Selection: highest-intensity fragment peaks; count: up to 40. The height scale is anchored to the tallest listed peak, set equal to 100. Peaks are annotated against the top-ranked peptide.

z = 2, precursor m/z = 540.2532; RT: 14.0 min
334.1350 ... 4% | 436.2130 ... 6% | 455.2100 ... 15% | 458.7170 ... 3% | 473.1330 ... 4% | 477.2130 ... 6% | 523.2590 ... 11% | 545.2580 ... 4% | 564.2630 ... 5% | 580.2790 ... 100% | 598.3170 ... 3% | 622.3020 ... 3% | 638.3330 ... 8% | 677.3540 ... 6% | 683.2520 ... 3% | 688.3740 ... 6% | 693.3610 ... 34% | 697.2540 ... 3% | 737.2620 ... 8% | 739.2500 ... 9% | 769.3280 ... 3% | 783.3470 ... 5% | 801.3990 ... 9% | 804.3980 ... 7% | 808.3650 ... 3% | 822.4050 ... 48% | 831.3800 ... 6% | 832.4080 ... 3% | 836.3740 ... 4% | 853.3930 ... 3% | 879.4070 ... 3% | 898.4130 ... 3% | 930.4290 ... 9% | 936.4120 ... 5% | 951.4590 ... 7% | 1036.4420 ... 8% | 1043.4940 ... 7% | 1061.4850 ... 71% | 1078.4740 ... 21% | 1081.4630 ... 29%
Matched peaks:
mz,ion
580.2790,y_5
822.4050,y_7
693.3610,y_6
523.2590,y_4
804.3980,y_7-H2O
Peptide call: QEEIGSRNF, very high
Precursor mass error: -11.6 ppm; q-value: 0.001; Protein match: Paxillin (PXN, P49023); Order not fixed by the main ion series: Q1-E2, S6-F9

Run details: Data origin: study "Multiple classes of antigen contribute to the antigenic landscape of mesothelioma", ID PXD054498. Material from Homo sapiens was analysed. Sample details: material: pleural effusion cells; clinical group: epithelioid malignant pleural mesothelioma; extract: HLA class I peptides (W6/32 immunoprecipitation). The analysis was done without digesting the sample with a protease. Instrument = Bruker Daltonics timsTOF series.